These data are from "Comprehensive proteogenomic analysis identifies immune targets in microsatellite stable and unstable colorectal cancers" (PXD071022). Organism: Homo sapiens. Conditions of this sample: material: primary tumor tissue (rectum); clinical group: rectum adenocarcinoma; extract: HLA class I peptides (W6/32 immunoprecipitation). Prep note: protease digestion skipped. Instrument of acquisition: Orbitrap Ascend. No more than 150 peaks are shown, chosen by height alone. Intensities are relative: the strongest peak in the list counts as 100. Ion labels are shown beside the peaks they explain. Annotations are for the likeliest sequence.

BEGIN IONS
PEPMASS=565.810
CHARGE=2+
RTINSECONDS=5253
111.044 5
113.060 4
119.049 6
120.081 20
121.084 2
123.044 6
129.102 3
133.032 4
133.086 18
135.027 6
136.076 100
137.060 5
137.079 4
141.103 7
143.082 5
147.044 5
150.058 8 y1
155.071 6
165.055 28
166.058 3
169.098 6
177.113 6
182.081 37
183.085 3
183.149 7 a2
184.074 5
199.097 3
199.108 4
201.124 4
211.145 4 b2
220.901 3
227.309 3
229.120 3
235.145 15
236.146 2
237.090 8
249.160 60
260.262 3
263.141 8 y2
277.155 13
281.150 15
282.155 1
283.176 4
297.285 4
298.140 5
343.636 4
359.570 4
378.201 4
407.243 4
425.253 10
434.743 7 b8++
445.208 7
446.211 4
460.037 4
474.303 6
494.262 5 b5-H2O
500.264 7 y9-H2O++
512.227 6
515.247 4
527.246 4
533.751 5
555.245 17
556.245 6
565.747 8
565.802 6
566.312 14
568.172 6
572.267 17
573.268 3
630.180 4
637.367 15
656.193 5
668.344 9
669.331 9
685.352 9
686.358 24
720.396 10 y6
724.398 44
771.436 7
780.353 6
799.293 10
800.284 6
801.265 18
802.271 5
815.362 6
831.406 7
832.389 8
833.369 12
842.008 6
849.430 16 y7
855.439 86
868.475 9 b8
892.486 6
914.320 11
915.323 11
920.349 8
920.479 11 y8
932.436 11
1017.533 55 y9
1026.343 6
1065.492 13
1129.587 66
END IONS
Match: LPAETIKDLM 90%
Mods: none | Elemental formula: C50H87N11O16S | Calculated monoisotopic mass: 1129.6053 Da | Bonds covered: 6 of 9 | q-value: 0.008 | Species: Homo sapiens | Order taken from the database: T5-D8